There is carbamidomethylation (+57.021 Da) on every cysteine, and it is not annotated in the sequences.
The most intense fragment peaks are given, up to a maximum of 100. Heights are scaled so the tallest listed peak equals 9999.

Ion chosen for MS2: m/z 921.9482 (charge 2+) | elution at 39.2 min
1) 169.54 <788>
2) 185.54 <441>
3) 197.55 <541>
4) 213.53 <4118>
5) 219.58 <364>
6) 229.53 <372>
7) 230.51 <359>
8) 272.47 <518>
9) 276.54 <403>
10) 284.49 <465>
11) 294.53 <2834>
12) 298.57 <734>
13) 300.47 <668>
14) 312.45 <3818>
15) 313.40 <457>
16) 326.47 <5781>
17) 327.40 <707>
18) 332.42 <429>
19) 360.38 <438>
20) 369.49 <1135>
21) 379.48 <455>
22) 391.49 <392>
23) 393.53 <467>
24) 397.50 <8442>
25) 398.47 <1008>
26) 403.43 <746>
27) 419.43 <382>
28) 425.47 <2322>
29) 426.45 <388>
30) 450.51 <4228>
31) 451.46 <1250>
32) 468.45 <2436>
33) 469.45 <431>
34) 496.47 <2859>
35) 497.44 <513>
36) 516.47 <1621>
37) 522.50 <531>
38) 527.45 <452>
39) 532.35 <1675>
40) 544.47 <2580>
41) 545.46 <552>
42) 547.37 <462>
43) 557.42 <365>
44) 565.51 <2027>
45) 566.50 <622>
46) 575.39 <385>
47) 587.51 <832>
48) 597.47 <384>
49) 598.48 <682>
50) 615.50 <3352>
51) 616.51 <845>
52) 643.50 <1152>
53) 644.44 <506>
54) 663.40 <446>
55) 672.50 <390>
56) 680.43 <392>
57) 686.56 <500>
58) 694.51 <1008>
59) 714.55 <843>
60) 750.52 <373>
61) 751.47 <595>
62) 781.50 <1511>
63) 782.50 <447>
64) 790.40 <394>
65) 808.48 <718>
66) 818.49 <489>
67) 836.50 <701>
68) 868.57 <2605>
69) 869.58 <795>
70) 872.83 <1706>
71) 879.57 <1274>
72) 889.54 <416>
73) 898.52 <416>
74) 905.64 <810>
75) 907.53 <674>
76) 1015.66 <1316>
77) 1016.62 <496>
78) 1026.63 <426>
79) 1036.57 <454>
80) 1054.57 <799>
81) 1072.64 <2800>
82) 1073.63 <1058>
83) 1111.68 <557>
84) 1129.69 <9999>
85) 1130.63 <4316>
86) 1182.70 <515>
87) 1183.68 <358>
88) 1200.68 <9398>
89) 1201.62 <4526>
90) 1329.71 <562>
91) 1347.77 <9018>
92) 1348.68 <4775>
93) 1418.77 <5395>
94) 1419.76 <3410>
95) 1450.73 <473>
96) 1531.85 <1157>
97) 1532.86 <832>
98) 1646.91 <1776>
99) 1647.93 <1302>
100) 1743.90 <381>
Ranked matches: {"VPDLAFAGGFSSEDGVFK": "very strong"}
Mods: none
Formula: C85H123N19O27
Precursor error: -0.9 ppm
Matched intensity: 72%
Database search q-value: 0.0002
Fragment annotation:
294.53 y2
393.53 y3
450.51 y4
565.51 y5
694.51 y6
781.50 y7
868.57 y8
1015.66 y9
1072.64 y10
1129.69 y11
1200.68 y12
1347.77 y13
1418.77 y14
1646.91 y16
1743.90 y17
872.83 y17++
312.45 b3
425.47 b4
496.47 b5
643.50 b6
714.55 b7
1450.73 b15
547.37 y5-H2O
1054.57 y10-H2O
1111.68 y11-H2O
1182.70 y12-H2O
1329.71 y13-H2O
397.50 a4
468.45 a5
615.50 a6
686.56 a7
1531.85 y15 or b16-H2O
426.45 b4 isotope
451.46 y4 isotope
497.44 b5 isotope
566.50 y5 isotope
644.44 b6 isotope
782.50 y7 isotope
869.58 y8 isotope
1016.62 y9 isotope
1073.63 y10 isotope
1130.63 y11 isotope
1201.62 y12 isotope
1348.68 y13 isotope
1419.76 y14 isotope
1647.93 y16 isotope

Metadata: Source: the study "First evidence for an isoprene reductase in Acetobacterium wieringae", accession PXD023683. Enzyme: trypsin. Data were collected with HCD fragmentation on Orbitrap Fusion Lumos. Fragment m/z values are accurate only to about 0.5.